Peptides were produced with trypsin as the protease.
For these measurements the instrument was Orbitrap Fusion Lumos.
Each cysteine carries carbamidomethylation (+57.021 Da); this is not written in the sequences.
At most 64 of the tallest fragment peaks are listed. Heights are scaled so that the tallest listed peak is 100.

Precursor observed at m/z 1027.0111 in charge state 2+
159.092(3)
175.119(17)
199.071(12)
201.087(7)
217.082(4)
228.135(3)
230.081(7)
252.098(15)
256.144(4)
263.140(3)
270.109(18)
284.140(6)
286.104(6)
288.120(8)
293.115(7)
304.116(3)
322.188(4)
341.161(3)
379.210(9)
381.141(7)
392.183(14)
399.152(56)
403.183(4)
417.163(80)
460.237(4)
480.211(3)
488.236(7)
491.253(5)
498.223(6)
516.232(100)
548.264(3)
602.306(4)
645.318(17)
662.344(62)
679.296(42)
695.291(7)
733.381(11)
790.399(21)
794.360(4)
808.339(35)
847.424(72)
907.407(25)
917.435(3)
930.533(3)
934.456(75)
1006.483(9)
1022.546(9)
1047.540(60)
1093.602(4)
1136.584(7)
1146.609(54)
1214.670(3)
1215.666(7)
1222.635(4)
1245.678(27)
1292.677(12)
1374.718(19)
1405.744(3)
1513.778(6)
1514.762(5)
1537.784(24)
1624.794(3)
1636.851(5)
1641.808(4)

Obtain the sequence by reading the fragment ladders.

Charge 2+ and m/z 1027.0111 put the neutral mass of the precursor at 2052.008 Da.

y series, read from the C-terminus, starting from water plus a proton (19.018):
y1 175.119: +156.101 = R
y2 322.188: +147.069 = F
y3 379.210: +57.022 = G
y5 662.344: +283.134 = perhaps P + W (order unknown)
y6 733.381: +71.037 = A
y7 790.399: +57.018 = G
y8 847.424: +57.025 = G
y9 934.456: +87.032 = S
y10 1047.540: +113.084 = L/I
y11 1146.609: +99.069 = V
y12 1245.678: +99.069 = V
y13 1374.718: +129.040 = E
y14 1537.784: +163.066 = Y
y15 1636.851: +99.067 = V
The last y ion falls 416.16 short of MH+, which corresponds to unidentified residues

b series, read from the N-terminus, beginning at a proton (1.007):
b2 201.087: +200.080 = perhaps A + E (order unknown)
b3 288.120: +87.033 = S
b4 417.163: +129.043 = E
b5 516.232: +99.069 = V
b6 679.296: +163.064 = Y
b7 808.339: +129.043 = E
b8 907.407: +99.068 = V
b9 1006.483: +99.076 = V

These steps get as far as [200.080]SEVYEVVLSGGA[283.134]GFR, leaving the gaps open. L is written for L/I.

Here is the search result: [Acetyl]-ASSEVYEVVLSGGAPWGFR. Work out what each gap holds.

Gap 200.080 -> [Acetyl]-AS (200.080)
Gap 283.134 -> PW (283.132)
Peptide mass: 2051.995 Da (calculated).

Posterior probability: 99%
Explained peaks: Imm-W 159.092 | y1 175.119 | int. SE-H2O 199.071 | b2 201.087 | int. SE 217.082 | int. PW-CO 256.144 | int. VY 263.140 | b3-H2O 270.109 | int. PW 284.140 | int. SSE-H2O 286.104 | b3 288.120 | int. YE 293.115 | int. SSE 304.116 | y2 322.188 | int. PWG 341.161 | y3 379.210 | int. EVY 392.183 | b4-H2O 399.152 | int. SSEV 403.183 | b4 417.163 | a5 488.236 | int. VYEV 491.253 | b5-H2O 498.223 | b5 516.232 | y4-NH3 548.264 | y5-NH3 645.318 | y5 662.344 | b6 679.296 | y6 733.381 | y7 790.399 | b7 808.339 | y8 847.424 | b8 907.407 | y9-NH3 917.435 | y9 934.456 | b9 1006.483 | y10 1047.540 | y11 1146.609 | y12 1245.678 | y13 1374.718 | y14 1537.784 | y15 1636.851